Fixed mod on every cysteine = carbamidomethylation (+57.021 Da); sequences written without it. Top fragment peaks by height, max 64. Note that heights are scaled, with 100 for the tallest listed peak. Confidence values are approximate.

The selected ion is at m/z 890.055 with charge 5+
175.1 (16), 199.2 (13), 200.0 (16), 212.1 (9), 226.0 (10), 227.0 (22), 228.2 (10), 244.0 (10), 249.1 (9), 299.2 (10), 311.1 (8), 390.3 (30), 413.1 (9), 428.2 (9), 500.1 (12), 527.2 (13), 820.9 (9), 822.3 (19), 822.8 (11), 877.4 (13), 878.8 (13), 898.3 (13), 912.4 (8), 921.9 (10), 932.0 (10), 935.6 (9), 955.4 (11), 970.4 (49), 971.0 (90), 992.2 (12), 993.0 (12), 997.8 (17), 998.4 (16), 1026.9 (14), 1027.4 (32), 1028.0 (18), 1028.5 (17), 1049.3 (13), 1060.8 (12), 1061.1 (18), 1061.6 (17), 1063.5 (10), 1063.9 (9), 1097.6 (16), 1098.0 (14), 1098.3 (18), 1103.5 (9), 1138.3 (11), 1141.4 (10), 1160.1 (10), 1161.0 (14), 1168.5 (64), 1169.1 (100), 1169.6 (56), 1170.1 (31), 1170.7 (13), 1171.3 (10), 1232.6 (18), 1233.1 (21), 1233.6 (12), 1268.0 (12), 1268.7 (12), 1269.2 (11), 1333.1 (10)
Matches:
#1 VAQNSPSVENIQTSQAEQAKPLQEDILMQNIETVHPFRR	90%
Chemical formula: C190H309N57O64S
Calculated mass: 4445.2398 Da
From protein: PHD finger protein 3 (PHF3, Q92576)
Residues: 1718-1756
Organism: Homo sapiens
Order not shown by the fragments: V1-Q3, P6-I11, T13-Q15, A16-A19, P21-L22, Q23-I26, L27-Q29, N30-R38
Peak annotations: 1169.1 [y19²⁺]; 1233.1 [y20²⁺]; 822.3 [y20³⁺]; 175.1 [y1]; 1161.0 [b22²⁺]; 992.2 [b19²⁺]; 500.1 [b5]; 1060.8 [y27³⁺]; 1268.7 [y10]; 955.4 [y24³⁺]; 299.2 [b3]; 1063.5 [y17²⁺]; 1103.5 [y28³⁺]; 413.1 [b4]; 820.9 [y13²⁺]; 912.4 [y7 or b9]

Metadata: Material from Homo sapiens was analysed. The digesting enzyme was trypsin. Which instrument and fragmentation? Orbitrap Fusion Lumos and HCD. Fragments were measured at unit resolution, so match them within 0.5 m/z.